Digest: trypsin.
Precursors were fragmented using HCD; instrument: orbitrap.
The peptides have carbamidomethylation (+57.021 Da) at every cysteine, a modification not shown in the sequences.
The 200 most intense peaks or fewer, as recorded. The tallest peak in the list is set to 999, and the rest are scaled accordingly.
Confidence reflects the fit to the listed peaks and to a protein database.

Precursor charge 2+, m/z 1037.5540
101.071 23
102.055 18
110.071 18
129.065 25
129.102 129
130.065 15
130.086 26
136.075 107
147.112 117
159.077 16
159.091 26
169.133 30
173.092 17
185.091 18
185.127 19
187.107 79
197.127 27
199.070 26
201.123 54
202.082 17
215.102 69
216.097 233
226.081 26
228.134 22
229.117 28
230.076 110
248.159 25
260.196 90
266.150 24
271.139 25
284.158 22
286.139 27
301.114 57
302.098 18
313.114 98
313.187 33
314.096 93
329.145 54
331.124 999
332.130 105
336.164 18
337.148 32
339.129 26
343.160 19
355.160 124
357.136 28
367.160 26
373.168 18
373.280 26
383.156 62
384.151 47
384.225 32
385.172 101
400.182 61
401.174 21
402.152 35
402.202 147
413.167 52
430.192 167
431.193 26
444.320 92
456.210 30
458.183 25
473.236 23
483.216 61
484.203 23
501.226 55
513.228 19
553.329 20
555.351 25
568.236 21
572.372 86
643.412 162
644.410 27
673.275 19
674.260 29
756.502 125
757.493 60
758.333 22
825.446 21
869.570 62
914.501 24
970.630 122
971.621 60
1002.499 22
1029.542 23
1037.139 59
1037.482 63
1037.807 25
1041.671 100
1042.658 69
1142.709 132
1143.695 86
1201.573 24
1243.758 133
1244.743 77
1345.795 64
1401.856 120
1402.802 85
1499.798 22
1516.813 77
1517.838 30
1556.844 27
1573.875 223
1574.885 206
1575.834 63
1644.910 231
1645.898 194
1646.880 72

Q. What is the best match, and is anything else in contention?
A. {"TNDVAGDGTTTATILAQALIK": "99%"}

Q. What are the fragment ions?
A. 101.071 Imm-Q, 129.065 internal AG, 129.102 y_1-H2O+, 130.086 y_1-NH3+, 147.112 y_1+, 159.077 internal GT, 173.092 internal TA, 185.127 internal LA, 187.107 internal DV-CO, 199.070 b_2-NH3+, 202.082 internal ND-CO, 215.102 internal DV, 216.097 b_2+, 228.134 internal VAG, 230.076 internal ND, 260.196 y_2+, 271.139 internal AQA, 286.139 internal DVA, 301.114 internal AGDG, 313.114 b_3-H2O+, 313.187 internal LAQ, 314.096 b_3-NH3+, 329.145 internal NDV, 331.124 b_3+, 332.130 b_3+ M+1, 343.160 internal DVAG, 373.280 y_3+, 384.225 internal LAQA, 400.182 internal NDVA, 413.167 b_4-NH3+, 430.192 b_4+, 431.193 b_4+ M+1, 444.320 y_4+, 473.236 a_5+, 483.216 b_5-H2O+, 484.203 b_5-NH3+, 501.226 b_5+, 555.351 y_5-NH3+, 572.372 y_5+, 643.412 y_6+, 644.410 y_6+ M+1, 673.275 b_7+, 756.502 y_7+, 970.630 y_9+, 1041.671 y_10+, 1142.709 y_11+, 1243.758 y_12+, 1556.844 y_16-NH3+, 1573.875 y_16+, 1574.885 y_16+ M+1, 1644.910 y_17+